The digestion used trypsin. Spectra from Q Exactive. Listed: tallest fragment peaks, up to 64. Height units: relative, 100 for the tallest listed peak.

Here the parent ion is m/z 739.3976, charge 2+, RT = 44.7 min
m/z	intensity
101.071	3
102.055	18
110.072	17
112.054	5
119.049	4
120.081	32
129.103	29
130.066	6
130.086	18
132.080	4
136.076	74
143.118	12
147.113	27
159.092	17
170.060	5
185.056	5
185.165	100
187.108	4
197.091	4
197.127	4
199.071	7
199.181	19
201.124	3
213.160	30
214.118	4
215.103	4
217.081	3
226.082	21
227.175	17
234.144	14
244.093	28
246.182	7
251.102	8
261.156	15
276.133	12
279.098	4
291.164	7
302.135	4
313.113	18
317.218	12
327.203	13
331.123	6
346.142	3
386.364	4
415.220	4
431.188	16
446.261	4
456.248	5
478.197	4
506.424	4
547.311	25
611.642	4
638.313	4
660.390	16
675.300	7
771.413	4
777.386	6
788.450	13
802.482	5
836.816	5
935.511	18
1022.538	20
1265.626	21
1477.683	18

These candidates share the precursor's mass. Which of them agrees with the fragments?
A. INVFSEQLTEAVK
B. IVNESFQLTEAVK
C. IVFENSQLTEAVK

IVNESFQLTEAVK, candidate B.

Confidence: near certain, 99%
Fragment assignments: 101.071 immonium Q | 102.055 immonium E | 120.081 immonium F | 129.103 y1-18 | 130.086 y1-17 | 147.113 y1 | 185.165 a2 | 199.071 internal-ES-18 | 213.160 b2 | 214.118 internal-VN | 217.081 internal-ES | 226.082 internal-NE-18 | 244.093 internal-NE | 246.182 y2 | 276.133 internal-FQ | 302.135 internal-TEA | 313.113 internal-NES-18 | 317.218 y3 | 327.203 b3 | 331.123 internal-NES | 415.220 internal-LTEA | 446.261 y4 | 456.248 b4 | 478.197 internal-NESF | 547.311 y5 | 660.390 y6 | 771.413 y7-17 | 788.450 y7 | 935.511 y8 | 1022.538 y9 | 1265.626 y11